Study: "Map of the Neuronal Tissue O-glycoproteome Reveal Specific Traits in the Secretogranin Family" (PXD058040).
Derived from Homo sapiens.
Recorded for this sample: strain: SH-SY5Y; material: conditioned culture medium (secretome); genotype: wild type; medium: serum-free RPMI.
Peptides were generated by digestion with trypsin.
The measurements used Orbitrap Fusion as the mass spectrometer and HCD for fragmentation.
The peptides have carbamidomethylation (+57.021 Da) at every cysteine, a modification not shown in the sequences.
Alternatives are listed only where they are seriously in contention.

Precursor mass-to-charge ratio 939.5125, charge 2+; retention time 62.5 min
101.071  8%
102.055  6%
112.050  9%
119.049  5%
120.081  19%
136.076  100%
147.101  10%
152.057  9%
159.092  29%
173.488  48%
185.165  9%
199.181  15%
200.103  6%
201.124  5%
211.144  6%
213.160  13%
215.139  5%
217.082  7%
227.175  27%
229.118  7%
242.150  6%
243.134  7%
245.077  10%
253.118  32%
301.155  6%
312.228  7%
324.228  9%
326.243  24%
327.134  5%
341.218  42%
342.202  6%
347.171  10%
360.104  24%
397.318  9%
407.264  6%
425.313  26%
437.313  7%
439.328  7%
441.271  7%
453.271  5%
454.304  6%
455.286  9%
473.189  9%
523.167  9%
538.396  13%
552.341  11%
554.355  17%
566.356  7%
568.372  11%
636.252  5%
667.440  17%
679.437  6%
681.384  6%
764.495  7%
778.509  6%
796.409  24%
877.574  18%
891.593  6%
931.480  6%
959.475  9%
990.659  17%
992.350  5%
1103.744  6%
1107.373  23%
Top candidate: ILVVIEPLLIDEDYYA, 99%
Modifications: none
Calculated mass: 1877.0074 Da
Mass error: +1.6 ppm
Matched intensity: 50%
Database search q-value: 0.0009
Observed mass: 1877.010 Da
Residues whose order the peaks leave open: D11-Y14, Y15-A16
Explained peaks: [(136.076, "imm. Y"), (253.118, "y(2)"), (227.175, "b(2)"), (425.313, "b(4)"), (326.243, "b(3)"), (360.104, "int(DED)"), (877.574, "b(8)"), (990.659, "b(9)"), (667.440, "b(6)"), (199.181, "a(2)"), (538.396, "b(5)"), (552.341, "int(PLLID)"), (523.167, "int(DEDY)"), (473.189, "int(IDED)"), (324.228, "int(PLL)"), (455.286, "int(LLID)"), (397.318, "a(4)"), (437.313, "int(PLLI)"), (312.228, "int(LVV)"), (764.495, "b(7)"), (441.271, "int(VVIE)"), (681.384, "int(PLLIDE)"), (102.055, "imm. E"), (1103.744, "b(10)"), (342.202, "int(VIE)"), (453.271, "int(IEPL)")]